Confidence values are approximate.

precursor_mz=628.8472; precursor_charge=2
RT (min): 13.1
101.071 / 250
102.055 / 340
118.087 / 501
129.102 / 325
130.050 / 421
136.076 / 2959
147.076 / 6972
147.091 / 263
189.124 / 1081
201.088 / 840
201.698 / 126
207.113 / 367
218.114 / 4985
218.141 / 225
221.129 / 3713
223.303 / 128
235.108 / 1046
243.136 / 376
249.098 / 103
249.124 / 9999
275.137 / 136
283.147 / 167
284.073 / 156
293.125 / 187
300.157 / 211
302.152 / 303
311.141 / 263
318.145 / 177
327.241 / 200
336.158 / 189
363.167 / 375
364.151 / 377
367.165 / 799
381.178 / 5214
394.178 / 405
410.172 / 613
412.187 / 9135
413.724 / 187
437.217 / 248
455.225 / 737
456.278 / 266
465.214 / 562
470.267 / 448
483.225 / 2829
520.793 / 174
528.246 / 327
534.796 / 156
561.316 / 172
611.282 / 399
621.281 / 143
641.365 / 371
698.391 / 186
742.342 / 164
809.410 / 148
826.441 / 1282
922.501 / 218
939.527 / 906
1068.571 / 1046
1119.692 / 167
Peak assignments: 118.087 (y1 +V), 189.124 (y2 +A), 327.241 (b3 +KVV), 456.278 (b4 +E), 641.365 (b6 +GQ), 698.391 (b7 +G), 826.441 (b8 +Q), 413.724 (b8^2), 939.527 (b9 +L), 470.267 (b9^2), 1068.571 (b10 +E), 534.796 (b10^2), 300.157 (y3-H2O), 809.410 (b8-NH3), 922.501 (b9-NH3), 101.071 (immonium Q), 102.055 (immonium E)
Matches:
1) KVVEGQGQLEAV | 0.90
Modifications: none
Formula: C54H93N15O19
Theoretical neutral mass: 1255.6772 Da
Explained intensity: 12%
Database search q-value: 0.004
Protein: Trigger factor (tig, A0A1M6IYP4)
Neutral mass: 1255.680 Da
Residues whose order the peaks leave open: K1-V3, G5-Q6

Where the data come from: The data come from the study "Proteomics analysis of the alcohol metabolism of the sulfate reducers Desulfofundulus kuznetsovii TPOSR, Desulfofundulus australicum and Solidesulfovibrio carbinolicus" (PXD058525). Protein digestion was performed with trypsin. Data were collected with HCD fragmentation on Orbitrap Exploris 480.